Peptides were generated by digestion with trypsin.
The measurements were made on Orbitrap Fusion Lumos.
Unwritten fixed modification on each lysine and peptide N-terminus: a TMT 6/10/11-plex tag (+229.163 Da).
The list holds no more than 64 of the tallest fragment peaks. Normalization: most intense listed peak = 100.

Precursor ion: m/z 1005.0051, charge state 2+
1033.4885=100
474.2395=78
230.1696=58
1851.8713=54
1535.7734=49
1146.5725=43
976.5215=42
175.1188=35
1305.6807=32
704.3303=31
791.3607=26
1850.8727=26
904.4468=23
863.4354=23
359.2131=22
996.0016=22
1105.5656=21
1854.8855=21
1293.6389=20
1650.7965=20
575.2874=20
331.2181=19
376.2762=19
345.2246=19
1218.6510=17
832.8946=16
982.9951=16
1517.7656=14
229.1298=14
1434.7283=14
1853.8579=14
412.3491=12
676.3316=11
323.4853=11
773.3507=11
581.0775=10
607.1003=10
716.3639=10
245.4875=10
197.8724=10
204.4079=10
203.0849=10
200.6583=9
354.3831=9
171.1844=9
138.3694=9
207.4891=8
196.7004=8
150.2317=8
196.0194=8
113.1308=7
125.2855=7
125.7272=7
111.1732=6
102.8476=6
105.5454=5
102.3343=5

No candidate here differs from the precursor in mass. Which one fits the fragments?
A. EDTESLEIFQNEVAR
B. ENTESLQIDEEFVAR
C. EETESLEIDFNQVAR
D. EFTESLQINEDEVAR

A fits best.

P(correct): 99%
Annotated peaks:
m/z 175.1188: y1
m/z 229.1298: y2-NH3
m/z 230.1696: whole tag
m/z 331.2181: a1
m/z 345.2246: y3
m/z 359.2131: b1
m/z 474.2395: b2
m/z 575.2874: b3
m/z 676.3316: a4
m/z 704.3303: b4
m/z 716.3639: y6
m/z 773.3507: b5-H2O
m/z 791.3607: b5
m/z 863.4354: y7
m/z 904.4468: b6
m/z 976.5215: y8
m/z 996.0016: precursor-H2O^2
m/z 1033.4885: b7
m/z 1105.5656: y9
m/z 1146.5725: b8
m/z 1218.6510: y10
m/z 1293.6389: b9
m/z 1305.6807: y11
m/z 1434.7283: y12
m/z 1517.7656: y13-H2O
m/z 1535.7734: y13
m/z 1650.7965: y14